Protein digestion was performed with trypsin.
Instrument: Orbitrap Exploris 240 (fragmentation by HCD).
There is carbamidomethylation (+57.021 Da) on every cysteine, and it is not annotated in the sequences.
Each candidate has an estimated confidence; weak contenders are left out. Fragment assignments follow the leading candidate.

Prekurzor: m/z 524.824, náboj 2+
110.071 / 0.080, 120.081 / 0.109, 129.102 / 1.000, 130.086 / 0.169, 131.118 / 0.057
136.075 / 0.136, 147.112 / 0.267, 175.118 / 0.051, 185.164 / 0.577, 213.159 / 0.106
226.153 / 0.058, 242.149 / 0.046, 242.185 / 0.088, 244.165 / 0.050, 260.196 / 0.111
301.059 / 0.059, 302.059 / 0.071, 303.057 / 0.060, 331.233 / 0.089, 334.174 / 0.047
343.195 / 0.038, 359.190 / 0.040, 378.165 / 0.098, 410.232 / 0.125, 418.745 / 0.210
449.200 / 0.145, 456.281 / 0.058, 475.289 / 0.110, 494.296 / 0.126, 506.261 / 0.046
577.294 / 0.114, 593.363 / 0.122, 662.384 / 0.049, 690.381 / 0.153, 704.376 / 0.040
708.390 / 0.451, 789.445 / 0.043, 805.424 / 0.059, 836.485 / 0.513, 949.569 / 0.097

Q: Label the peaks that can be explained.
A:
mz,ion
147.112,y1
260.196,y2
331.233,y3
494.296,y4
593.363,y5
708.390,y6
836.485,y7
418.745,y7 2+
949.569,y8
475.289,y8 2+
213.159,b2
456.281,b4
789.445,b7
129.102,y1-H2O
130.086,y1-NH3
242.185,y2-H2O
690.381,y6-H2O
410.232,y7-NH3 2+
185.164,a2
334.174,internal VYA
343.195,internal KDV
378.165,internal DVY
449.200,internal DVYA
506.261,internal KDVY
136.075,imm. Y

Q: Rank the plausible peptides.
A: VLKDVYALK
Match probability: 0.99

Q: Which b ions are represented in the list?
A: b2, b4 and b7.

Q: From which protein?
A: Ribosome production factor 2 homolog (RPF2, Q9H7B2), residues 48 to 56.

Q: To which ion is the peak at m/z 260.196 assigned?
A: At m/z 260.196: y2, corresponding to the last 2 residues (LK), charge 1+.

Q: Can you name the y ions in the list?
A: y1, y2, y3, y4, y5, y6, y7 and y8.